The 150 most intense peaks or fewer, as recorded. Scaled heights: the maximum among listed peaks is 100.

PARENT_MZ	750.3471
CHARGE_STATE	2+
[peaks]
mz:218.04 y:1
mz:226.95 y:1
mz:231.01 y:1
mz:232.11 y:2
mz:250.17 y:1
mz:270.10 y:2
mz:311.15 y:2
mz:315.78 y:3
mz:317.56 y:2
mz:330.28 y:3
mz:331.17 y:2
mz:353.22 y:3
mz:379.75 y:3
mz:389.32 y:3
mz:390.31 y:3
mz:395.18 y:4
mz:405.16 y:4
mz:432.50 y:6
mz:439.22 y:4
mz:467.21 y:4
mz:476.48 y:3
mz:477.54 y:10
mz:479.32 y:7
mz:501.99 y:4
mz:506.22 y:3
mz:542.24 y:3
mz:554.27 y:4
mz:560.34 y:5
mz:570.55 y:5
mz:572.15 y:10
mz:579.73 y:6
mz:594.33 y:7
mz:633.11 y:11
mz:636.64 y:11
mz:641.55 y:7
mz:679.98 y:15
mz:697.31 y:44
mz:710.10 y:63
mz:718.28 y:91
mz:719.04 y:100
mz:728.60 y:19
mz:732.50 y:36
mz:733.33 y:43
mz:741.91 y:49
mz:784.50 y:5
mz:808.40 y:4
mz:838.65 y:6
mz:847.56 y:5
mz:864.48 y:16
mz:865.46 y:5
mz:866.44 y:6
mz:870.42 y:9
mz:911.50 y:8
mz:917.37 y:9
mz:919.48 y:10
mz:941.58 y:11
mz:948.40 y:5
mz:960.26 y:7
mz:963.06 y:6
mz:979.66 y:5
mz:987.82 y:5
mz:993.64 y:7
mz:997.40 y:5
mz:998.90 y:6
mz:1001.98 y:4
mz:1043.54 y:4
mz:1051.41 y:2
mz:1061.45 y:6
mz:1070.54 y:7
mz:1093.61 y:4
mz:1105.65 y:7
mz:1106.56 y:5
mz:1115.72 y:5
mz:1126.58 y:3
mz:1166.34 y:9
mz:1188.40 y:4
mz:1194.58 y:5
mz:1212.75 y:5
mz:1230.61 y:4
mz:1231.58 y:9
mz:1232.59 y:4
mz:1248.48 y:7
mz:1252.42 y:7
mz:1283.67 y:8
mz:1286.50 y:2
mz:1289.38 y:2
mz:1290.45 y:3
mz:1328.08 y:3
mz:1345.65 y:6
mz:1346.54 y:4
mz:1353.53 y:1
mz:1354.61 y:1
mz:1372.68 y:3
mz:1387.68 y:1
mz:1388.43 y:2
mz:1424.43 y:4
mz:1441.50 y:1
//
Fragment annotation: b7 = 864.48 | y8 = 941.58 | y5 = 636.64 | y7 = 870.42 | y9 = 1070.54 | b9 = 1105.65 | y11 = 1345.65 | b7-NH3 = 847.56 | y10-H2O = 1212.75 | b7 M+1 = 865.46 | b9 M+1 = 1106.56 | y3 = 395.18 | y10 = 1230.61 | y11 M+1 = 1346.54 | b4-NH3 = 542.24 | y4-NH3 = 506.22
Interpretation: [Delta:H(2)C(2)]-KDC[Carbamidomethyl]EAYALQM[Oxidation]TK
Reliability: very low

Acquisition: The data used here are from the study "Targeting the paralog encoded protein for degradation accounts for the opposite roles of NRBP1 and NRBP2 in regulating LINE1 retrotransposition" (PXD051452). The sample is from Homo sapiens. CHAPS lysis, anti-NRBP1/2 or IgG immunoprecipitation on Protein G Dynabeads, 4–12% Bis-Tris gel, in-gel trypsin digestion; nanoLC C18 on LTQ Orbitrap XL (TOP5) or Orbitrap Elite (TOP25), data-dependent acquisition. The sample: strain: MCF-7; material: cells; extract: immunoprecipitate, in-gel trypsin digest. enzyme=trypsin. Fragment masses are of low resolution, good to about 0.5 m/z.